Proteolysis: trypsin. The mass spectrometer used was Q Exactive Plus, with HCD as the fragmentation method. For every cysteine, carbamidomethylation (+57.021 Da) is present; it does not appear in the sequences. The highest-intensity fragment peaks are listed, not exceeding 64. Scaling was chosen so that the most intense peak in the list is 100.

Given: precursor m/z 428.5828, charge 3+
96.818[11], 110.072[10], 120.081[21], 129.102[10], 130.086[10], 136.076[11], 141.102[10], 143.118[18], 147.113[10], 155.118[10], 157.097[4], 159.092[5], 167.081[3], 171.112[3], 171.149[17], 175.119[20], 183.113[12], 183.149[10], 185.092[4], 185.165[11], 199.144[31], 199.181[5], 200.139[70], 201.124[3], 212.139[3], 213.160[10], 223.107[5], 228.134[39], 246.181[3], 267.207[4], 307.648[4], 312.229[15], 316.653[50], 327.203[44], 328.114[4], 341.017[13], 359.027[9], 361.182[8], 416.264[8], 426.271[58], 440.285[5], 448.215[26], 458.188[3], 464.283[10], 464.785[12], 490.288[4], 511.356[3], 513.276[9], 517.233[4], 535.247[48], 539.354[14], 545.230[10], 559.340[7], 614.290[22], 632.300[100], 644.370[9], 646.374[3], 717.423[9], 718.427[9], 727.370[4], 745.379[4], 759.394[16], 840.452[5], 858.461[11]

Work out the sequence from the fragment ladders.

The uncharged mass of the precursor at m/z 428.5828 (3+) is 1282.727 Da.

y ions, from the C-terminus, starting at water plus a proton (19.018):
y1 175.119: +156.101 = R
y? 361.182: +186.063 = a gap that may be W, or A + D, or E + G (this step gives no order)
y? 448.215: +87.033 = S
y? 535.247: +87.032 = S
y? 632.300: +97.053 = P
y? 745.379: +113.079 = L/I
y? 858.461: +113.082 = L/I
Step from the last y ion to MH+: 425.27 = an unassigned stretch

Reading from the N-terminal end, the b series starts at a proton (1.007):
b2 228.134: +227.127 = a gap that may be A + R, or L/I + N, or Q + V (this step gives no order)
b3 327.203: +99.069 = V
b4 426.271: +99.068 = V
b5 539.354: +113.083 = L/I

Partial sequence: [gap 227.127]VVLLPSS[gap 186.063]R. Mass does not tell L from I, so L stands for either.

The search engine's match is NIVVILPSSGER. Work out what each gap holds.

227.127 Da is NI, whose residues add up to 227.127.
186.063 Da is GE, whose residues add up to 186.064.
Whole peptide: calculated 1282.725 Da, measured 1282.727.

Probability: 99%
Peak labels: 175.12: y1, 361.18: y3, 448.22: y4, 535.25: y5, 632.30: y6, 316.65: y6++, 745.38: y7, 858.46: y8, 228.13: b2, 327.20: b3, 426.27: b4, 539.35: b5, 517.23: y5-H2O, 614.29: y6-H2O, 307.65: y6-H2O++, 727.37: y7-H2O, 840.45: y8-H2O, 200.14: a2, 511.36: a5, 157.10: internal PS-CO, 167.08: internal PS-H2O, 171.15: internal VV-CO, 185.09: internal PS, 185.17: internal IV-CO, 199.14: internal VV, 213.16: internal IV, 312.23: internal IVV, 458.19: internal PSSGE